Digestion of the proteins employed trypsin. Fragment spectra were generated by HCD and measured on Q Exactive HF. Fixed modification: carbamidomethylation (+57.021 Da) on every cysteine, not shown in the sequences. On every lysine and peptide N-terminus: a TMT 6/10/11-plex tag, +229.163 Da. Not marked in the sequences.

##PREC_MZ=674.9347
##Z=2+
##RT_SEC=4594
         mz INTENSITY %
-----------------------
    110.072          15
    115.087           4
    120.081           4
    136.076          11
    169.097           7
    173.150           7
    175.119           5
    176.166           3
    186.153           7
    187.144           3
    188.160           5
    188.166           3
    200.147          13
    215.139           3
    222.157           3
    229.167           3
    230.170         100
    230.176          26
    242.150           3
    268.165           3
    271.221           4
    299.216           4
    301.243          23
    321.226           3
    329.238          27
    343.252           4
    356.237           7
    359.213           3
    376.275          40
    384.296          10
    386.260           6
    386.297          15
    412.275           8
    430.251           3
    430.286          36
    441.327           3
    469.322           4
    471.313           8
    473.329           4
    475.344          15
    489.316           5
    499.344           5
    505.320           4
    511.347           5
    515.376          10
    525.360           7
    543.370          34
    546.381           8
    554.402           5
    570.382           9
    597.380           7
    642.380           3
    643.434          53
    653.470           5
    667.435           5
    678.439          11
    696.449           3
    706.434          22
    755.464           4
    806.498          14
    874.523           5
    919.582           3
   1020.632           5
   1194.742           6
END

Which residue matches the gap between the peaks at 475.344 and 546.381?
The spacing comes out at 71.037. That corresponds to alanine (A), residue mass 71.037.

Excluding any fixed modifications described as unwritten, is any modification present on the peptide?
No, none to report.

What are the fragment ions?
376.275 y1 +K | 475.344 y2 +V | 546.381 y3 +A | 643.434 y4 +P | 806.498 y5 +Y | 919.582 y6 +L | 1020.632 y7 +T | 329.238 b1 +V | 430.286 b2 +T | 543.370 b3 +L | 706.434 b4 +Y | 874.523 b6 +PA | 412.275 b2-H2O | 525.360 b3-H2O | 301.243 a1 | 515.376 a3 | 678.439 a4 | 169.097 internal PA | 187.144 internal TL-CO | 215.139 internal TL | 268.165 internal PAV | 136.076 immonium Y | 230.170 whole tag

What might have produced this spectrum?
VTLYPAVK (99%)